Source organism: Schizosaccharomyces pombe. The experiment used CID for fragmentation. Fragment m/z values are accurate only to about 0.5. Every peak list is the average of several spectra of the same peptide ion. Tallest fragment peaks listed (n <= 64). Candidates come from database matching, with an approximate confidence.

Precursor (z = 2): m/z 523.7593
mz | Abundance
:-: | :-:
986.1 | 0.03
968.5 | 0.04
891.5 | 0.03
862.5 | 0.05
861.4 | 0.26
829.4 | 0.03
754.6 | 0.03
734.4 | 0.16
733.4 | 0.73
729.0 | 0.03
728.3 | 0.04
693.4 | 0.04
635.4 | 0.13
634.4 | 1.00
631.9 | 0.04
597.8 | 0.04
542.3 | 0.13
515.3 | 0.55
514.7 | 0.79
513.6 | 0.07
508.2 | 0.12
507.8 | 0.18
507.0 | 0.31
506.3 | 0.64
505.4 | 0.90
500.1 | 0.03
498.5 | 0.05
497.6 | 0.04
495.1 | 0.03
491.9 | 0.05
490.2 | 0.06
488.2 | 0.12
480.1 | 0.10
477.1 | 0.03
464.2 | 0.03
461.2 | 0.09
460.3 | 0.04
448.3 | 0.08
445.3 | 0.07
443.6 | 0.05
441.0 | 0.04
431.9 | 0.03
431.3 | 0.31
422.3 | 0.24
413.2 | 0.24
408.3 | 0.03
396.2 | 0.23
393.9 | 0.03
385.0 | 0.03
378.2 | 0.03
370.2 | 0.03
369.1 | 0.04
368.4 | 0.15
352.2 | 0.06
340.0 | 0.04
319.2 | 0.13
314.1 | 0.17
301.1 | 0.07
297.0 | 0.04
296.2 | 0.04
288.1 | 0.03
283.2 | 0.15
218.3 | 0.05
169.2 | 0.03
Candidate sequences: {"ANQVEGETAK": "99%"}
Mods: none; Formula: C42H71N13O18; Calculated monoisotopic mass: 1045.5040 Da; Bond coverage: 7 of 9; Taxon: Schizosaccharomyces pombe
Fragment matches: b2-NH3 = 169.2; y2 = 218.3; b3-H2O = 296.2; b3 = 314.1; y3 = 319.2; b4-NH3 = 396.2; b4 = 413.2; y8-H2O 2+ = 422.3; y8 2+ = 431.3; y4 = 448.3; y9 2+ or y5-NH3 = 488.2; y5 = 505.4; precursor-H2O 2+ = 514.7; b5 = 542.3; y6 = 634.4; y6 iso1 = 635.4; b7 = 728.3; y7 = 733.4; y7 iso1 = 734.4; b8 = 829.4; y8 = 861.4; y8 iso1 = 862.5